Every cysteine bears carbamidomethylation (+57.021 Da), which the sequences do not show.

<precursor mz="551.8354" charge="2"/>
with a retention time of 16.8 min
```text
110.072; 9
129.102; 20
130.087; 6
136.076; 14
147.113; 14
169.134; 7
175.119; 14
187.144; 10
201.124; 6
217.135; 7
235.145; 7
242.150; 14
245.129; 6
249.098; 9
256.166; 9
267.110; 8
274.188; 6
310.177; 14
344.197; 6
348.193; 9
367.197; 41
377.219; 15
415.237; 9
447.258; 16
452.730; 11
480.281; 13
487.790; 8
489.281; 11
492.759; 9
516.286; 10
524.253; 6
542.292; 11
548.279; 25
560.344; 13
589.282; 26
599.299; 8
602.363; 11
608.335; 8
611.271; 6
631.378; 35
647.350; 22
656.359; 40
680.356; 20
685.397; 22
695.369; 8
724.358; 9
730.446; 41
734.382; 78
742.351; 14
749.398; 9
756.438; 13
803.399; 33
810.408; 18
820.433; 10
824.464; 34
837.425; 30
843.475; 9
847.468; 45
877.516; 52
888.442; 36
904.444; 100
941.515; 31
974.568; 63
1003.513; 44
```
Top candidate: KPFVAIVGGSK [99%]
Formula: C52H87N13O13 | Intensity explained: 23% | Bond coverage: 8 of 10 | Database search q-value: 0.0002 | Protein match: Phosphoglycerate kinase (A6XGS2) | Protein positions: 228-238 | Precursor neutral mass: 1101.656 Da | Residues whose order the peaks leave open: G8-S10
Annotated peaks: {"y1": 147.113, "y4": 348.193, "y5": 447.258, "y6": 560.344, "y7": 631.378, "y8": 730.446, "y9": 877.516, "y10": 974.568, "y10++": 487.790, "y1-H2O": 129.102, "y1-NH3": 130.087, "internal PFV": 344.197, "internal PFVA": 415.237}

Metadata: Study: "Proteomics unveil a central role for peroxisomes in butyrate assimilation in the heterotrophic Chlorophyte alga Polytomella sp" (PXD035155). Sampled organism(s): Polytomella sp. SAG 198.80. Sample conditions: strain: SAG 198.80; material: cells; medium: HBP medium with butyrate (1 gC/L); time: exponential growth phase. Digestion: trypsin. Data acquired on Q Exactive HF.